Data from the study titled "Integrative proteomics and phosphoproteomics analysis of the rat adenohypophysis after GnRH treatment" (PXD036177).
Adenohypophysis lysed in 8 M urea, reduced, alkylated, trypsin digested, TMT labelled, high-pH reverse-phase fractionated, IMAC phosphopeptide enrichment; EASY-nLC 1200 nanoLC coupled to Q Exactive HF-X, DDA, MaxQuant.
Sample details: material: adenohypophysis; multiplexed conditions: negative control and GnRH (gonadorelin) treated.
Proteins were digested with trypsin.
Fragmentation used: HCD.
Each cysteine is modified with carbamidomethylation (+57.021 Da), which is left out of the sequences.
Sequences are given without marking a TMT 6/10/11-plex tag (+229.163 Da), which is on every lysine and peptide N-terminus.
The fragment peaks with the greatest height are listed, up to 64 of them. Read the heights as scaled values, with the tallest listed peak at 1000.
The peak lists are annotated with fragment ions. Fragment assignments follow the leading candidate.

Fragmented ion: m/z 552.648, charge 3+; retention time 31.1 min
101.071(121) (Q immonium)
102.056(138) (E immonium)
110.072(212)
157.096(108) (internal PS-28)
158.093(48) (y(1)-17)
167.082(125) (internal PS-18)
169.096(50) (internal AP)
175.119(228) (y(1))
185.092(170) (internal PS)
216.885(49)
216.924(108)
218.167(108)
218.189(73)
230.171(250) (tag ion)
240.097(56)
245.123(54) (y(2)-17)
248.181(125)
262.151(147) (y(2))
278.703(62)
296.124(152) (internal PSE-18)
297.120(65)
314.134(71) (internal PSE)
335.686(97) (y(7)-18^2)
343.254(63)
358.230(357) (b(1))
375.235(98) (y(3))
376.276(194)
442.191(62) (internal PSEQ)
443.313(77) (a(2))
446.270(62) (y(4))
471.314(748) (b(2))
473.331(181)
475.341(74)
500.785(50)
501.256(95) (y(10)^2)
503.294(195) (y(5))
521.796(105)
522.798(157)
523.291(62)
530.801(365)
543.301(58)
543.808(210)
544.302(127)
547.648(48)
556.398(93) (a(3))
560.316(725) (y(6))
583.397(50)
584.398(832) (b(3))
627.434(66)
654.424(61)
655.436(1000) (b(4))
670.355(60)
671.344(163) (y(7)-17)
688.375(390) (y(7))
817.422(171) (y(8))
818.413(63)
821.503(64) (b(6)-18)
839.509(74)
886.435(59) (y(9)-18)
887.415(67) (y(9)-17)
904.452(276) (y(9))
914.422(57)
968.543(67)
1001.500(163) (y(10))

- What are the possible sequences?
  QLIAPSEQGGALSR
Reliability: 99%
Other possibilities: n/a

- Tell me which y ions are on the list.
  y1, y2, y3, y4, y5, y6, y7, y8, y9 and y10.

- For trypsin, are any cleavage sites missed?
  None.

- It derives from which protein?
  AP-3 complex subunit beta (Ap3b2, A0ABK0LE23), residues 627 to 640.